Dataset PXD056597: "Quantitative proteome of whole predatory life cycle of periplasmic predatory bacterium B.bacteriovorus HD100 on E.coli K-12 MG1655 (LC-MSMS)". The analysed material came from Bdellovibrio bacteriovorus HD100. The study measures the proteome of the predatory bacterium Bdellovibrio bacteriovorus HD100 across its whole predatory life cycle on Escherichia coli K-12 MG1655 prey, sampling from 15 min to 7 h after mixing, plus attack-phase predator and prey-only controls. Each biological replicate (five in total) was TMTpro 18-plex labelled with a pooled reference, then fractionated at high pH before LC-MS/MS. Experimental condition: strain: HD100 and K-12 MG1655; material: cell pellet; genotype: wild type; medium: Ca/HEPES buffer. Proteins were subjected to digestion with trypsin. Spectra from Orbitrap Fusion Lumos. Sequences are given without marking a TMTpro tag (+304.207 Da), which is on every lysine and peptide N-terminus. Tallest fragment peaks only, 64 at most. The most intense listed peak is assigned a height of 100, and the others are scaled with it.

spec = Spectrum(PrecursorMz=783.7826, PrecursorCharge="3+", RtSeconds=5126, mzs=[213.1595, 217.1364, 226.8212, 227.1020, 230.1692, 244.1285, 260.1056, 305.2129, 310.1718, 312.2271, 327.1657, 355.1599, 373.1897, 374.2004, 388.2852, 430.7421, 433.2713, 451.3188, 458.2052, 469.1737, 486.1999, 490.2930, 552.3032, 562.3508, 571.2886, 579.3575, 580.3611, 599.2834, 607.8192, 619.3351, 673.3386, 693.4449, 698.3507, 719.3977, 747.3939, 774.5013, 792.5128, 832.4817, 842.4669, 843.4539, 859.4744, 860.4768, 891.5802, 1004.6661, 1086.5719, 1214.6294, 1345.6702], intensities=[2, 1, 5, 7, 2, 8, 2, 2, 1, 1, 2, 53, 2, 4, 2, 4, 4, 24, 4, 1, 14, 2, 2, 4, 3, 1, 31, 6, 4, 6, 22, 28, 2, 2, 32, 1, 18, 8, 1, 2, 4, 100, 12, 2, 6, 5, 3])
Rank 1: QGEQIPEQMIVVLEK (confident)
Mods: only the fixed ones
Formula: C92[13C]14H179N21[15N]4O31S
Calculated monoisotopic mass: 2348.3271 Da
Precursor mass error: -0.5 ppm
Share of listed intensity explained: 85%
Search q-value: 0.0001
Precursor neutral mass: 2348.326 Da
Matched peaks:
internal IV 213.16
internal PE 227.10
internal QM 260.11
cleaved tag 305.21
internal IVV 312.23
internal PEQ 355.16
internal QMI 373.19
b1 433.27
y1 451.32
internal PEQM 486.20
b2 490.29
y2-H2O 562.35
y2 580.36
internal PEQMI 599.28
b3 619.34
y3 693.44
internal PEQMIV 698.35
a4 719.40
b4 747.39
y4-H2O 774.50
y4 792.51
a5 832.48
b5-H2O 842.47
b5-NH3 843.45
b5 860.48
y5 891.58
y6 1004.67
b7 1086.57
b8 1214.63
b9 1345.67